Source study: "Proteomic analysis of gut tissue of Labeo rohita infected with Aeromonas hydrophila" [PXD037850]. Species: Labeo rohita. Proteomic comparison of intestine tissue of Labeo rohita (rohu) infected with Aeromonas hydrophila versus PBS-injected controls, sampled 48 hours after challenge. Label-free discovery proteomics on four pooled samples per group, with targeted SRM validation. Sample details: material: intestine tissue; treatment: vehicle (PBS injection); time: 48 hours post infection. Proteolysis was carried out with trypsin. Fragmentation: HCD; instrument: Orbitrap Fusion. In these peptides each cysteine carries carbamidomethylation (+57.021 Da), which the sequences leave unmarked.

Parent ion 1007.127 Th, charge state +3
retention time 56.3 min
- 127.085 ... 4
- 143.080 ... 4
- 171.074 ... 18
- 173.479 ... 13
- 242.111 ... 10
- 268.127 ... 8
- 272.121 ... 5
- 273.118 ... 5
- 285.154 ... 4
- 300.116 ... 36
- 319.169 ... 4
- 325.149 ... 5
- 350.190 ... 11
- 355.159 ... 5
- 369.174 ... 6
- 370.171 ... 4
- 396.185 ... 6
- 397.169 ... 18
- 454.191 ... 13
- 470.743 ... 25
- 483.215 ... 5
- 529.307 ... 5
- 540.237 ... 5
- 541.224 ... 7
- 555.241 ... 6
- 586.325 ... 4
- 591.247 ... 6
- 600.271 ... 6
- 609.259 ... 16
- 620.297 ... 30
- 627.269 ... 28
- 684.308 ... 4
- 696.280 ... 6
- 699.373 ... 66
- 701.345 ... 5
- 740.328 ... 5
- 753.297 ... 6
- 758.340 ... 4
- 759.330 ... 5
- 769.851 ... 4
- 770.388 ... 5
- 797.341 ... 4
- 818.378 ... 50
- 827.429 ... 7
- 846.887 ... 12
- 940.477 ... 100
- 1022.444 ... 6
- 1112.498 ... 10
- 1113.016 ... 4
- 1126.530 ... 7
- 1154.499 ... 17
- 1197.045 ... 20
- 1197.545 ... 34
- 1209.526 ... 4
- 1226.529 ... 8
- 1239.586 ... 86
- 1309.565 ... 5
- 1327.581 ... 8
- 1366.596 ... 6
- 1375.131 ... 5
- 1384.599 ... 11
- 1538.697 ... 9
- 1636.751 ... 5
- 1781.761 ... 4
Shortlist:
* GSAGPP[+15.9949]GSP[+15.9949]GPQGFTGPP[+15.9949]GEP[+15.9949]GEP[+15.9949]GAP[+15.9949]GPLGSR | 70%
Peaks accounted for:
- 127.085 ... 4 ?
- 143.080 ... 4 P[+15.9949]G-CO internal
- 171.074 ... 18 P[+15.9949]G internal
- 173.479 ... 13 ?
- 242.111 ... 10 P[+15.9949]GA internal
- 268.127 ... 8 GPP[+15.9949] internal
- 272.121 ... 5 ?
- 273.118 ... 5 b4
- 285.154 ... 4 y6-NH3++
- 300.116 ... 36 P[+15.9949]GE internal
- 319.169 ... 4 y3
- 325.149 ... 5 GPP[+15.9949]G internal
- 350.190 ... 11 y7++
- 355.159 ... 5 PP[+15.9949]GS internal
- 369.174 ... 6 TGPP[+15.9949] internal
- 370.171 ... 4 b5
- 396.185 ... 6 P[+15.9949]GPQ internal
- 397.169 ... 18 PP[+15.9949]GE internal
- 454.191 ... 13 ?
- 470.743 ... 25 y10++
- 483.215 ... 5 b6
- 529.307 ... 5 y5
- 540.237 ... 5 b7
- 541.224 ... 7 P[+15.9949]GEP[+15.9949]GA internal
- 555.241 ... 6 ?
- 586.325 ... 4 y6
- 591.247 ... 6 ?
- 600.271 ... 6 P[+15.9949]GPQGF internal
- 609.259 ... 16 b8-H2O
- 620.297 ... 30 y13++
- 627.269 ... 28 b8
- 684.308 ... 4 ?
- 696.280 ... 6 ?
- 699.373 ... 66 y7
- 701.345 ... 5 ?
- 740.328 ... 5 ?
- 753.297 ... 6 ?
- 758.340 ... 4 ?
- 759.330 ... 5 ?
- 769.851 ... 4 y16++
- 770.388 ... 5 ?
- 797.341 ... 4 b10
- 818.378 ... 50 y17++
- 827.429 ... 7 y9
- 846.887 ... 12 y18++
- 940.477 ... 100 y10
- 1022.444 ... 6 b12
- 1112.498 ... 10 ?
- 1113.016 ... 4 ?
- 1126.530 ... 7 y12
- 1154.499 ... 17 ?
- 1197.045 ... 20 y25++
- 1197.545 ... 34 y25++ isotope
- 1209.526 ... 4 ?
- 1226.529 ... 8 b14
- 1239.586 ... 86 y13
- 1309.565 ... 5 b15-H2O
- 1327.581 ... 8 b15
- 1366.596 ... 6 b16-H2O
- 1375.131 ... 5 ?
- 1384.599 ... 11 b16
- 1538.697 ... 9 y16
- 1636.751 ... 5 ?
- 1781.761 ... 4 ?